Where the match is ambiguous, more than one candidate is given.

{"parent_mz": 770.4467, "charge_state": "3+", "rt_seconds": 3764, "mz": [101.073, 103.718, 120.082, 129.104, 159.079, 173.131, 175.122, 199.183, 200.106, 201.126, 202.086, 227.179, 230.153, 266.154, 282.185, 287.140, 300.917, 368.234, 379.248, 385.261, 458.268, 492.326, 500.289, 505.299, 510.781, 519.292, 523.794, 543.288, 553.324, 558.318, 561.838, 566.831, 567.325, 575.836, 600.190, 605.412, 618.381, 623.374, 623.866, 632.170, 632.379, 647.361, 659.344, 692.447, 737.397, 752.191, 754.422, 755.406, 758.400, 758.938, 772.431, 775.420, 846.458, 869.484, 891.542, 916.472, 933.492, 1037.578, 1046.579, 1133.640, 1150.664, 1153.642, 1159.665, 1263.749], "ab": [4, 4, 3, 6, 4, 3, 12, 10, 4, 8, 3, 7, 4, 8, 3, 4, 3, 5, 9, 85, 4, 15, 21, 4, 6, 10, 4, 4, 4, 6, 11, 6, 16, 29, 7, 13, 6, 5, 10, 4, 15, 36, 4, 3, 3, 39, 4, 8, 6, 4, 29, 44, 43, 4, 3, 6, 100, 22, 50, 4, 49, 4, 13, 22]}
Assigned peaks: 175.122 -> y1 +R, 385.261 -> y3 +PL, 500.289 -> y4 +D, 647.361 -> y5 +F, 775.420 -> y6 +Q, 846.458 -> y7 +A, 933.492 -> y8 +S, 1046.579 -> y9 +I, 523.794 -> y9++, 1159.665 -> y10 +I, 230.153 -> b2 +TK, 458.268 -> b4 +DL, 659.344 -> b6 +SN, 772.431 -> b7 +L, 869.484 -> b8 +P, 1037.578 -> b10 +PA, 519.292 -> b10++, 1150.664 -> b11 +L, 575.836 -> b11++, 1263.749 -> b12 +I, 632.379 -> b12++, 368.234 -> y3-NH3, 758.400 -> y6-NH3, 916.472 -> y8-NH3, 754.422 -> b7-H2O, 755.406 -> b7-NH3, 510.781 -> b10-NH3++, 1133.640 -> b11-NH3, 566.831 -> b11-H2O++, 567.325 -> b11-NH3++, 623.374 -> b12-H2O++, 623.866 -> b12-NH3++, 159.079 -> int. SA, 173.131 -> int. LS-CO, 199.183 -> int. LI-CO, 200.106 -> int. AQ, 201.126 -> int. LS, 202.086 -> int. SN, 227.179 -> int. LI, 266.154 -> int. PPA, 282.185 -> int. PAL, 287.140 -> int. SAQ, 492.326 -> int. PPALI, 605.412 -> int. PPALII, 101.073 -> imm Q, 120.082 -> imm F
Best candidate: TKDLSNLPPALIISAQFDPLR (0.98)
PTMs: none | Cleavages seen: 15 of 20 | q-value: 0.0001 | Source protein: Alpha/beta hydrolase (BTBSAS_10145, A0A1D2K034) | Location: 278-298 | Measured neutral mass: 2308.318 Da

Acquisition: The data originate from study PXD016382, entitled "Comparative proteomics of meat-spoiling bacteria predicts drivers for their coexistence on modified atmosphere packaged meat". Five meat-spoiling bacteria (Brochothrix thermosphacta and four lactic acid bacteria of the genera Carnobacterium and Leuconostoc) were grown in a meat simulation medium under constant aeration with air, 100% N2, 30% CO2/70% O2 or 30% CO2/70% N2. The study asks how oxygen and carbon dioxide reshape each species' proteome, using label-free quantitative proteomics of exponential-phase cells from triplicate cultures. Conditions of this sample: material: bacterial cells; medium: meat simulation medium; time: exponential growth phase. The enzyme used for digestion was trypsin. Spectra were acquired by HCD fragmentation; the instrument was Q Exactive HF-X.